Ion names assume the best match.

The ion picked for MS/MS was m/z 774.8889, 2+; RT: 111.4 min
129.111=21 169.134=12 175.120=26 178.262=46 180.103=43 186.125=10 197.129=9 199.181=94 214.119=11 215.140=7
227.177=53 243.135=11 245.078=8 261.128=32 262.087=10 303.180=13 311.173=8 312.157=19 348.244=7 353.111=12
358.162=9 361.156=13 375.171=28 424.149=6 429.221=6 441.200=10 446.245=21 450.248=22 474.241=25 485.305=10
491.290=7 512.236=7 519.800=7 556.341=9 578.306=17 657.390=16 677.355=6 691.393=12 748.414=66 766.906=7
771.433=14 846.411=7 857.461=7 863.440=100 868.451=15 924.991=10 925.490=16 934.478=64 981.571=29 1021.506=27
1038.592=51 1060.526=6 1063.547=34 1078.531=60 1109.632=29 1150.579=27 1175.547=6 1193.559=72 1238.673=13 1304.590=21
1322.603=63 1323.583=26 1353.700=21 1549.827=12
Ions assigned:
863.440 → y7
199.181 → a2
1193.559 → y11
934.478 → y8
1322.603 → y12
1078.531 → y10
227.177 → b2
1021.506 → y9
175.120 → y1
450.248 → y3
1304.590 → y12-H2O
303.180 → y2
243.135 → int(LE)
358.162 → int(LED)
245.078 → int(ED)
215.140 → int(LE-CO)
846.411 → y7-NH3
1175.547 → y11-H2O
1060.526 → y10-H2O
Proposed sequence: LLEDGSANGLEFQR [high, 99%]
PTMs: none
Chemical formula: C66H105N19O24
Precursor mass error: +3.4 ppm
Intensity explained: 45%
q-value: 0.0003
Protein: Putative acyl-CoA dehydrogenase (GGE46_004730, A0A7W6YBQ1)

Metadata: The biological source of the sample is Rhizobium etli CFN 42. Recorded for this sample: strain: CFN42; material: bacteroids from root nodules; setting: symbiosis with Phaseolus vulgaris; time: 18 days post-inoculation. Peptides were produced with trypsin as the protease. Instrument: LTQ, HCD.